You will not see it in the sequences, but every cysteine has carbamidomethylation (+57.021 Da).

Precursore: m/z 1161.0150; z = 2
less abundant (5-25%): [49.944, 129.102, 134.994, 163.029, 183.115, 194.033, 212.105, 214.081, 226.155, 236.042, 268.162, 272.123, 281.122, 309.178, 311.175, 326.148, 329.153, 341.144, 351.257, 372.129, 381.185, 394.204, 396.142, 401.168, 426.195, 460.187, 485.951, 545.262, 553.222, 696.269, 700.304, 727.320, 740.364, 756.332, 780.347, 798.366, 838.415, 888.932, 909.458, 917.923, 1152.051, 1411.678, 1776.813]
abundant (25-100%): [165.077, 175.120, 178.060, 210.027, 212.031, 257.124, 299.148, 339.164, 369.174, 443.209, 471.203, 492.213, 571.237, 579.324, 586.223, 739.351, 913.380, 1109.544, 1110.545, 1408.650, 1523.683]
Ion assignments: 175.120 (y1 +R), 579.324 (y5), 739.351 (y6 +C), 838.415 (y7 +V), 909.458 (y8 +A), 1109.544 (y10 +EA), 1408.650 (y13 +PSD), 1523.683 (y14 +D), 1776.813 (y17 +PGV), 888.932 (y17^2), 257.124 (b4), 798.366 (b10), 913.380 (b11 +D), 780.347 (b10-H2O), 212.105 (internal GPG), 272.123 (internal GVD), 369.174 (internal PGVD), 571.237 (internal PSDEAA), 1110.545 (y10 isotope)
Candidates, best first:
#1 AAGGACGPGVDPSDEAAVCGSLFR | 0.90
Mass error: -2.5 ppm | Matched intensity: 39% | Backbone bonds with an ion: 10 of 23 | Source protein: Pescadillo homolog (CHLRE_16g683793v5, A0A2K3CU29) | Precursor neutral mass: 2320.015 Da | Residues whose order the peaks leave open: A1-G4, A5-G7, P8-V10, P12-D14, E15-A16, G20-F23

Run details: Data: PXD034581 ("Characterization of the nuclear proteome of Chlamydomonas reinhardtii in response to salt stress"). Source species: Chlamydomonas reinhardtii. Digestion enzyme: trypsin. The experiment used maXis as its mass spectrometer.